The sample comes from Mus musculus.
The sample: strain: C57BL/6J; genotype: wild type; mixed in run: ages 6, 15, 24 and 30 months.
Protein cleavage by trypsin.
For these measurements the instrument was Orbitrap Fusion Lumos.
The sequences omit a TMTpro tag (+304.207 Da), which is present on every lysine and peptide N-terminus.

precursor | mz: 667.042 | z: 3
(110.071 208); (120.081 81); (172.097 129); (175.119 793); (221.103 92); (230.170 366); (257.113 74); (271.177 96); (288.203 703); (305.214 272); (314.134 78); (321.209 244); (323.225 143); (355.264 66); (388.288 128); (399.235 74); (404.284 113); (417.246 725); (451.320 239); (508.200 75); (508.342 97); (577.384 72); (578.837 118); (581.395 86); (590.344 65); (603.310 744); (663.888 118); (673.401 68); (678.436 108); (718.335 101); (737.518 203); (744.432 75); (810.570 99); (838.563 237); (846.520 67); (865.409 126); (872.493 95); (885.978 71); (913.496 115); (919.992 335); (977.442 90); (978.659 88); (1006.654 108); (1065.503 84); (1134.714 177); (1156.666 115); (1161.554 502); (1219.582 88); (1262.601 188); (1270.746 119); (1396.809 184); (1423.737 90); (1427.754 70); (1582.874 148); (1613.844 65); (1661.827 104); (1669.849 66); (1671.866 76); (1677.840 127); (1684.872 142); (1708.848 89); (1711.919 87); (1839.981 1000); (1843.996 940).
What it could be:
1. KTPAQFDADELR | firm, 99%
Mods: only the fixed ones | Chemical formula: C76[13C]14H145N19[15N]4O27 | Intensity explained: 46% | Precursor neutral mass: 1998.104 Da
Explained peaks:
120.081: imm. F
175.119: y1
271.177: y2-NH3
288.203: y2
305.214: tag ion
399.235: y3-H2O
417.246: y3
603.310: y5
718.335: y6
737.518: b1
810.570: a2
838.563: b2
865.409: y7
978.659: a4
1006.654: b4
1134.714: b5
1161.554: y10
1262.601: y11
1396.809: b7
1582.874: b9
1711.919: b10